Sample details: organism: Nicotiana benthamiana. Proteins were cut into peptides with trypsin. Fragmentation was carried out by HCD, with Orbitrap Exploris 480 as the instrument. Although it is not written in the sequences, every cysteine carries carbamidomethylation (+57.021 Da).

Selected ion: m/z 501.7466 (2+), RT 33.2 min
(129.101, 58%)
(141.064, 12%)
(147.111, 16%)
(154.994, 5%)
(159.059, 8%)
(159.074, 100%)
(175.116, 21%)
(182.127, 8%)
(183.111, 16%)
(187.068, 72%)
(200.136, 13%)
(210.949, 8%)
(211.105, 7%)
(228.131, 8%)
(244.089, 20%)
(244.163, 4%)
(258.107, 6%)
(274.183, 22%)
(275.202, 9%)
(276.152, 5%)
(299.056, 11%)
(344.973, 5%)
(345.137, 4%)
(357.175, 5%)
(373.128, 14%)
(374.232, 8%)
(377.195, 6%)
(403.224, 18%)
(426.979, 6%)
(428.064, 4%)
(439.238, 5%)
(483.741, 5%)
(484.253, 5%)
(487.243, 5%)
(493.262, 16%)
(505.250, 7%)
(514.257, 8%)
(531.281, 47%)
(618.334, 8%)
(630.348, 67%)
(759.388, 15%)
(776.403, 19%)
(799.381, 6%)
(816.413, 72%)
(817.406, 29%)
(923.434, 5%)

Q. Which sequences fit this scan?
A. DAGEVQEVR, probability 0.99

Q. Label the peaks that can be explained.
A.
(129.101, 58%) ?
(141.064, 12%) ?
(147.111, 16%) ?
(154.994, 5%) ?
(159.059, 8%) ?
(159.074, 100%) a2
(175.116, 21%) y1
(182.127, 8%) ?
(183.111, 16%) ?
(187.068, 72%) b2
(200.136, 13%) int. VQ-CO
(210.949, 8%) ?
(211.105, 7%) ?
(228.131, 8%) int. VQ
(244.089, 20%) b3
(244.163, 4%) ?
(258.107, 6%) int. QE
(274.183, 22%) y2
(275.202, 9%) ?
(276.152, 5%) ?
(299.056, 11%) ?
(344.973, 5%) ?
(345.137, 4%) a4
(357.175, 5%) ?
(373.128, 14%) b4
(374.232, 8%) ?
(377.195, 6%) ?
(403.224, 18%) y3
(426.979, 6%) ?
(428.064, 4%) ?
(439.238, 5%) ?
(483.741, 5%) ?
(484.253, 5%) ?
(487.243, 5%) ?
(493.262, 16%) ?
(505.250, 7%) ?
(514.257, 8%) y4-NH3
(531.281, 47%) y4
(618.334, 8%) ?
(630.348, 67%) y5
(759.388, 15%) y6
(776.403, 19%) ?
(799.381, 6%) y7-NH3
(816.413, 72%) y7
(817.406, 29%) ?
(923.434, 5%) ?

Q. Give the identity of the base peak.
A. The ion a2 accounts for m/z 159.074: the first 2 residues (DA), charge 1+, minus CO.

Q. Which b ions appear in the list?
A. b2, b3 and b4.